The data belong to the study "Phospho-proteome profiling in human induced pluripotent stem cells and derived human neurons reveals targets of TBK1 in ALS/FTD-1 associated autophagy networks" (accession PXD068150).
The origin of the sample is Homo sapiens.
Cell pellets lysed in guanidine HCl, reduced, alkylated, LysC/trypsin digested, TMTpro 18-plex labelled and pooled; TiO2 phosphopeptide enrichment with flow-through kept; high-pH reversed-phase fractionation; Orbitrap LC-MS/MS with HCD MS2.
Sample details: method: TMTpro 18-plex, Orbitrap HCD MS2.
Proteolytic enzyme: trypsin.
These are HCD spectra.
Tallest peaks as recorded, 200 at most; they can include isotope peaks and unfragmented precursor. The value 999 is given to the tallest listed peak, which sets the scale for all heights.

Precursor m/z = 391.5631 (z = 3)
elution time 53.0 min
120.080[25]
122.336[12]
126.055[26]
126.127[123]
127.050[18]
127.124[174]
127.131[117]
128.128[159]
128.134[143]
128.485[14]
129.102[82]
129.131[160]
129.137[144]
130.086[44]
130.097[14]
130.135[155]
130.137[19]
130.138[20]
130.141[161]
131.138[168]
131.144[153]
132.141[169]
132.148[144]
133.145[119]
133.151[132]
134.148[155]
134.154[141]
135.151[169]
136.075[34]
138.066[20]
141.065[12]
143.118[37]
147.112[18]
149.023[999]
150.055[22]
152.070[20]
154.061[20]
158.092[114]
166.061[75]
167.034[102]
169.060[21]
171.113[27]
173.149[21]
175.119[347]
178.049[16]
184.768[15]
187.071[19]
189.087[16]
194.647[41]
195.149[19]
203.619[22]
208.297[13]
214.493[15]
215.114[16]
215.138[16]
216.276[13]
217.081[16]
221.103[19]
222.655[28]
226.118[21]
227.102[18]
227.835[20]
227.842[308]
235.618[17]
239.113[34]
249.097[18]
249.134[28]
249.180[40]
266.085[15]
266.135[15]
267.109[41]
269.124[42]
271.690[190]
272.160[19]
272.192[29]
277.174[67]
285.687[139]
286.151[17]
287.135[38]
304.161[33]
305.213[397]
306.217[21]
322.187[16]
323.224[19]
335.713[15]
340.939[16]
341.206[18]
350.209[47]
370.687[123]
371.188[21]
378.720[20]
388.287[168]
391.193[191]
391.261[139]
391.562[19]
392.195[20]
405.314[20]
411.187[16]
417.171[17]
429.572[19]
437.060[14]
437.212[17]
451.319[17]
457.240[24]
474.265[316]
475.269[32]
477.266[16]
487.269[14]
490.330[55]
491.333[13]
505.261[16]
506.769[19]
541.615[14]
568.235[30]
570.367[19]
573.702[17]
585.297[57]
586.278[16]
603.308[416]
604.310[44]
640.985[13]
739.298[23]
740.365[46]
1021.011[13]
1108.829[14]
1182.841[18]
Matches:
* K[TMTpro]HEGLER (70%)
* [TMTpro]-KHEGLER (25%)
Localization is not certain.
Protein: Spectrin alpha chain, non-erythrocytic 1 (SPTAN1, Q13813) | Residues: 296-302
Fragment annotation (first sequence): reporter ion = 126.13, reporter ion = 127.12, reporter ion = 127.13, reporter ion = 128.13, reporter ion = 128.13, reporter ion = 129.13, reporter ion = 129.14, reporter ion = 130.14, reporter ion = 130.14, reporter ion = 130.14, reporter ion = 130.14, reporter ion = 131.14, reporter ion = 131.14, reporter ion = 132.14, reporter ion = 132.15, reporter ion = 133.15, reporter ion = 133.15, reporter ion = 134.15, reporter ion = 134.15, reporter ion = 135.15, y(1)-NH3 = 158.09, y(1) = 175.12, b(2)-NH3^2+ = 277.17, b(2)^2+ = 285.69, y(2)-H2O = 286.15, y(2)-NH3 = 287.14, y(2) = 304.16, whole tag = 305.21, whole tag 13C = 306.22, b(3)-H2O^2+ = 341.21, b(3)^2+ = 350.21, y(6)^2+ = 370.69, y(6)^2+ 13C = 371.19, b(4)^2+ = 378.72, prec^3+ = 391.56, a(1) = 405.31, int(HEGL) = 437.21, y(4)-NH3 = 457.24, y(4) = 474.27, y(4) 13C = 475.27, b(2) = 570.37, y(5)-H2O = 585.30, y(5)-NH3 = 586.28, y(5) = 603.31, y(5) 13C = 604.31, y(6) = 740.37